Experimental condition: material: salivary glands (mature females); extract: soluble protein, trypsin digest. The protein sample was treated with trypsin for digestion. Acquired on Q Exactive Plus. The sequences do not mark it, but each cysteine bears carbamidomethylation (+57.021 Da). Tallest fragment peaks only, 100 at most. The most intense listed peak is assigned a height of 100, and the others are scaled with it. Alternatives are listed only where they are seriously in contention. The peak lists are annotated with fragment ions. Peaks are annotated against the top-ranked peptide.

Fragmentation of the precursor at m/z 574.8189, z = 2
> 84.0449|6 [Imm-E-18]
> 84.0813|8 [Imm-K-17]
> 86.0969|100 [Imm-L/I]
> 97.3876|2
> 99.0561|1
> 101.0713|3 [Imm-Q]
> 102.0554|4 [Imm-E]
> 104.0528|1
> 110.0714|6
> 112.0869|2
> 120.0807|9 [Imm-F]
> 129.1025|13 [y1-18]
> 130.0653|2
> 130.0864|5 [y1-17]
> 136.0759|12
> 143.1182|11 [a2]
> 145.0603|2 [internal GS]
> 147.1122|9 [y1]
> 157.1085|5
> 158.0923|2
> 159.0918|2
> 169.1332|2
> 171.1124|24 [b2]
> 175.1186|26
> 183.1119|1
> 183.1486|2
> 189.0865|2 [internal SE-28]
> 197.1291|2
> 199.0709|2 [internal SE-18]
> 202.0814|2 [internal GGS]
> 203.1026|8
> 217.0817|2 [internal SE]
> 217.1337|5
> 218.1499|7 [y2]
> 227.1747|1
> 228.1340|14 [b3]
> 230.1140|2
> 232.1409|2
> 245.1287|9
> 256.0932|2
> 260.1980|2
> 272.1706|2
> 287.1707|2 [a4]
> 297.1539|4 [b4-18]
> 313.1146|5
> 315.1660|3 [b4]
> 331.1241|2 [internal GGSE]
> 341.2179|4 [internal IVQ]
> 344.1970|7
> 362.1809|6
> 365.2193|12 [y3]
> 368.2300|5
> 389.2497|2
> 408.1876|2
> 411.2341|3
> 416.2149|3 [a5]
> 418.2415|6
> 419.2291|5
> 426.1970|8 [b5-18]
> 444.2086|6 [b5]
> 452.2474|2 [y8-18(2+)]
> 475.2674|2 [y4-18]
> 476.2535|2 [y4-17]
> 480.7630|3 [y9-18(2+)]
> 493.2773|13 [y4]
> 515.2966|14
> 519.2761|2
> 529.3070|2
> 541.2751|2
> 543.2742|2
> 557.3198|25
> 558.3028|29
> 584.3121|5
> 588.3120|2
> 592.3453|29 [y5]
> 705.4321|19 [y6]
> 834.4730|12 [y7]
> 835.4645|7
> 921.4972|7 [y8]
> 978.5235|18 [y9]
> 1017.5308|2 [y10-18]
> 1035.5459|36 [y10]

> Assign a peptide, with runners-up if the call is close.
LGGSEIVQFAK
Confidence: confident, 99%

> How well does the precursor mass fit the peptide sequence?
Theoretical m/z 574.8191; mass error -0.4 ppm.

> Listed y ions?
y1, y2, y3, y4, y5, y6, y7, y8, y9 and y10.

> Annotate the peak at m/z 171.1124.
The ion b2 gives the peak at m/z 171.1124; it corresponds to the first 2 residues (LG), charge 1+.